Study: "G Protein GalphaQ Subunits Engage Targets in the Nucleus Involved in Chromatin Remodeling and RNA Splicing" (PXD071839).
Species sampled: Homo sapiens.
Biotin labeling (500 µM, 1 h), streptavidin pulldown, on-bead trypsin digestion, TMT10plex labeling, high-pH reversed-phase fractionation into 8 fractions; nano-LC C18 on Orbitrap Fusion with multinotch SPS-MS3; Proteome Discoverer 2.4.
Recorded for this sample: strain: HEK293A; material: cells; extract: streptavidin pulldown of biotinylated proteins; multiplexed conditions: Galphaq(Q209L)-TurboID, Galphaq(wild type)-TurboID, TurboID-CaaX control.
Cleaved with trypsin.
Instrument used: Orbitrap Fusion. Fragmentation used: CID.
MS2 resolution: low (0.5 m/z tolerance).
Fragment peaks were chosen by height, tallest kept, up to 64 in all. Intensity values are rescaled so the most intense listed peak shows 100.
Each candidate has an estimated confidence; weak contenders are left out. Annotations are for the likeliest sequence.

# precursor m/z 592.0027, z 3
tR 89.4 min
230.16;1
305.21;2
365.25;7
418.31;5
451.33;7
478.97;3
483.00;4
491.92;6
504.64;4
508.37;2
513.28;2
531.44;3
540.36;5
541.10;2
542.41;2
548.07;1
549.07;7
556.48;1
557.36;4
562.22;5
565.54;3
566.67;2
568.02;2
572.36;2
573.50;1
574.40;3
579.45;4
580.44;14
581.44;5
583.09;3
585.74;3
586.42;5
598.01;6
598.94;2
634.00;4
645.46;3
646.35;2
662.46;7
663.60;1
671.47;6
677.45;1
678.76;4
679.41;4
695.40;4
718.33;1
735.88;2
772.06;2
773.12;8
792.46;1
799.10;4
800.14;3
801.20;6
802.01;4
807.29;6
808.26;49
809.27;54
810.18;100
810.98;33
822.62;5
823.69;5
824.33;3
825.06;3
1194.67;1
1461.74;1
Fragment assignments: 451.33 [y1 +K(+304.21)], 580.44 [y2 +E], 695.40 [y3 +D], 810.18 [y4 +D], 565.54 [y6²⁺ +YR], 418.31 [b1 +(+304.21)-I], 531.44 [b2 +I], 645.46 [b3 +N], 808.26 [b4 +Y], 483.00 [b5²⁺ +R], 540.36 [b6²⁺ +D], 1194.67 [b7 +D], 598.01 [b7²⁺], 662.46 [b8²⁺ +E], 581.44 [y2 M+1]
Candidate peptides: {"(+304.21)-IINYRDDEK(+304.21)": 0.99}
Precursor mass error: -3.1 ppm | Matched intensity: 48% | Bond coverage: 8 of 8 | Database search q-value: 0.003 | Protein's organism: Homo sapiens | Precursor neutral mass: 1772.986 Da | Stretches of unproven order: none